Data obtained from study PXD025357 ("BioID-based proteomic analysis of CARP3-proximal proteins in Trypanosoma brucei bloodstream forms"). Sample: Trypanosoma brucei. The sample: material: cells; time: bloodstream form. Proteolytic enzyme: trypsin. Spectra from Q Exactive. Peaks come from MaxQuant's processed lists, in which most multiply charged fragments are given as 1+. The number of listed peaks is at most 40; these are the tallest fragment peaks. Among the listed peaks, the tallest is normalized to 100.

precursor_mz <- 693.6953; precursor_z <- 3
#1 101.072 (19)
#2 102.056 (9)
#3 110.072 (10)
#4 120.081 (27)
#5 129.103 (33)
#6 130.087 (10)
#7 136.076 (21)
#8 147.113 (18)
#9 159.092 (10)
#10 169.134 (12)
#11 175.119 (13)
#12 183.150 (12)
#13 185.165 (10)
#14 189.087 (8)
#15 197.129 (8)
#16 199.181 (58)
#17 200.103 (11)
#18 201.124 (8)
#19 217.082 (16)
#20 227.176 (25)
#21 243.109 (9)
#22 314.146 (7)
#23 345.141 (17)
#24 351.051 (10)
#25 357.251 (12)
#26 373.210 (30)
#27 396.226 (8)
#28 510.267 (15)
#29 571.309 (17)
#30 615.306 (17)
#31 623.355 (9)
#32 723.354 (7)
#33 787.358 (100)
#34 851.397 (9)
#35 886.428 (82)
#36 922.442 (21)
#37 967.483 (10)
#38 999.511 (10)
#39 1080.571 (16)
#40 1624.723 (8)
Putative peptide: LISEQPVAQNLVGDNQPT[+27.9949]K, toss-up
Ions assigned: 787.358 (y7), 886.428 (y8), 199.181 (a2), 129.103 (y1-H2O), 373.210 (y3), 227.176 (b2), 101.072 (Imm-Q), 147.113 (y1), 345.141 (int. SEQ), 571.309 (b5), 615.306 (y5), 1080.571 (b10), 217.082 (int. SE), 510.267 (int. PVAQN), 169.134 (int. PV-CO), 200.103 (int. AQ), 999.511 (y9), 130.087 (y1-NH3), 102.056 (Imm-E), 623.355 (int. PVAQNL), 243.109 (int. QN), 396.226 (int. QPVA), 189.087 (int. SE-CO), 197.129 (int. PV), 201.124 (int. IS), 314.146 (int. AQN)